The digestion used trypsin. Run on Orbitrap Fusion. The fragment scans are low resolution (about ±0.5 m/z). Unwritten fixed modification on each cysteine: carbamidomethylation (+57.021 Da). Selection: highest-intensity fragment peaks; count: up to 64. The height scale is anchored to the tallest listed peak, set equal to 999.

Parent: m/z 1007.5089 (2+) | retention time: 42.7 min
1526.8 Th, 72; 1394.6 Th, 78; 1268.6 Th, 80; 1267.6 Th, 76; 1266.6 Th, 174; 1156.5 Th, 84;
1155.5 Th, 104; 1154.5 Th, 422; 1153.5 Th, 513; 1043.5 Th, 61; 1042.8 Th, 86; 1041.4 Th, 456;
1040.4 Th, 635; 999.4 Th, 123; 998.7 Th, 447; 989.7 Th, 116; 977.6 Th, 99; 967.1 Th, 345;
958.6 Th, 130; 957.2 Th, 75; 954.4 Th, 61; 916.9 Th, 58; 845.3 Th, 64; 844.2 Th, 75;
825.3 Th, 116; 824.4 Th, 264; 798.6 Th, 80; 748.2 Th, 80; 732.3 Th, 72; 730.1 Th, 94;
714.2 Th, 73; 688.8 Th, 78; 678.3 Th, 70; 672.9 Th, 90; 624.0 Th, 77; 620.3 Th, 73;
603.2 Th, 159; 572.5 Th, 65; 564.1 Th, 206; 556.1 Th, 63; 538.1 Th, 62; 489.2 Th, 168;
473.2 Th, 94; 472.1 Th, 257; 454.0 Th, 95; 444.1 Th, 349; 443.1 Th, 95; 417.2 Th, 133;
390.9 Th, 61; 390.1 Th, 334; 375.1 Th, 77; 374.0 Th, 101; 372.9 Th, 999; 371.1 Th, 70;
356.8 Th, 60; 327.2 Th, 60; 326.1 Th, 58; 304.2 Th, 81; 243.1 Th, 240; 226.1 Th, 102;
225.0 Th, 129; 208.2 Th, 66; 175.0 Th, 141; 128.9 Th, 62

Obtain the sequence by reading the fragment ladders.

For the precursor at m/z 1007.5089 in charge state 2+, the neutral mass is 2013.003 Da.

y series | from C-terminus | start H2O + H+ (19.018):
y1 175.0: +156.0 = R
y2 304.2: +129.2 = E
y3 417.2: +113.0 = L/I
y4 564.1: +146.9 = F
y6 824.4: +260.3 = a gap consistent with E + M, or F + L/I, or L/I + M(+15.99), or P + Y
y8 1040.4: +216.0 = a gap consistent with D + T, or E + S
y9 1153.5: +113.1 = L/I
y10 1266.6: +113.1 = L/I
y11 1394.6: +128.0 = K/Q
What remains between the final y ion and the whole peptide (MH+)? 619.4 = a gap (residues unknown)

b ladder, read from the N-terminal end, beginning with a proton (1.007):
b2 243.1: +242.1 = a gap consistent with E + L/I, or K/Q + N
b3 390.1: +147.0 = tentatively F, or M(+15.99)
b4 489.2: +99.1 = V
b5 620.3: +131.1 = M
b6 748.2: +127.9 = K/Q

Result: <242.1><147.0>VM(K/Q)LL<216.0><260.3>FLER, incomplete where a mass is shown. Mass does not tell L from I, so L stands for either.

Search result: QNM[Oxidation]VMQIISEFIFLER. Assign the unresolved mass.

Gap 242.1 -> QN (242.102)
Gap 147.0 -> M[Oxidation] (147.035)
Gap 216.0 -> SE (216.075)
Gap 260.3 -> FI (260.152)
The whole peptide comes to 2013.006 Da, against 2013.003 measured.

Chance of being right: 95%
Annotated peaks:
  372.9 b3-NH3+
  1040.4 y8+
  1153.5 y9+
  1041.4 y8+ isotope
  998.7 parent-H2O++
  1154.5 y9+ isotope
  390.1 b3+
  824.4 y6+
  472.1 b4-NH3+
  243.1 b2+
  564.1 y4+
  1266.6 y10+
  489.2 b4+
  603.2 b5-NH3+
  175.0 y1+
  417.2 y3+
  225.0 b2-H2O+
  999.4 parent-NH3++
  825.3 y6+ isotope
  374.0 b3-NH3+ isotope
  473.2 b4-NH3+ isotope
  730.1 b6-H2O+
  304.2 y2+
  748.2 b6+
  688.8 y11-H2O++
  1394.6 y11+
  1267.6 y10+ isotope
  844.2 b7-NH3+
  620.3 b5+
  1043.5 b9-H2O+